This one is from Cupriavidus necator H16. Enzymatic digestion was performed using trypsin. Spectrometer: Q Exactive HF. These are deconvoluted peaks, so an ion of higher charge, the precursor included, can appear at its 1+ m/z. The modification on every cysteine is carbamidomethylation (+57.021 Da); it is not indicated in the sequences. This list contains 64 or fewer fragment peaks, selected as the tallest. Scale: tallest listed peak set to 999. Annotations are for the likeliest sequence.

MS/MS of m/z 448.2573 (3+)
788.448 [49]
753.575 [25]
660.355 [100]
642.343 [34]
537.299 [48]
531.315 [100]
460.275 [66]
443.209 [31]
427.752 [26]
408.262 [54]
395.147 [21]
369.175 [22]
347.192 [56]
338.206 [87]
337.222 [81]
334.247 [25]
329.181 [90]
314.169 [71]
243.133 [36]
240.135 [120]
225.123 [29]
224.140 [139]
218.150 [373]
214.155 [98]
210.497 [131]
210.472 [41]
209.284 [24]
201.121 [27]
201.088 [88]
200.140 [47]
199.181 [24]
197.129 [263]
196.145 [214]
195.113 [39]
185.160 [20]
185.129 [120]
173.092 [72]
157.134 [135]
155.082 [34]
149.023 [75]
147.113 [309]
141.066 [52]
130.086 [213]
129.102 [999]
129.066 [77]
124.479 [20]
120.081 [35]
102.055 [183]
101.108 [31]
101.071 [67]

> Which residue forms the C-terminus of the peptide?
Lysine, K.

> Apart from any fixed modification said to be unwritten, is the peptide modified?
The answer is no.

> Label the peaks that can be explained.
y1+ +K = 147.113, y2+ +A = 218.150, y3+ +E = 347.192, y4+ +L = 460.275, y5+ +A = 531.315, y6+ +E = 660.355, y7+ +K = 788.448, y1-H2O+ = 129.102, y1-NH3+ = 130.086, y2-H2O+ = 200.140, y2-NH3+ = 201.121, y3-H2O+ = 329.181, y6-H2O+ = 642.343, b2-H2O+ = 224.140, b2-NH3+ = 225.123, b3-H2O+ = 337.222, b3-NH3+ = 338.206, b4-H2O+ = 408.262, b5-H2O+ = 537.299, a1+ = 101.071, a2+ = 214.155, internal LAE = 314.169, imm. K = 101.108, imm. E = 102.055

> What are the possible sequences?
QLLAEKEALEAK (very strong)

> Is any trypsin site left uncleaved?
1, on the C-terminal side of K6.

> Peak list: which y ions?
y1, y2, y3, y4, y5, y6 and y7.

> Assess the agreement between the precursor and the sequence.
The m/z should be 448.2574 in theory, so the error is -0.2 ppm.

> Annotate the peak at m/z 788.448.
m/z 788.448 represents y7+, namely the last 7 residues (KEALEAK), charge 1+.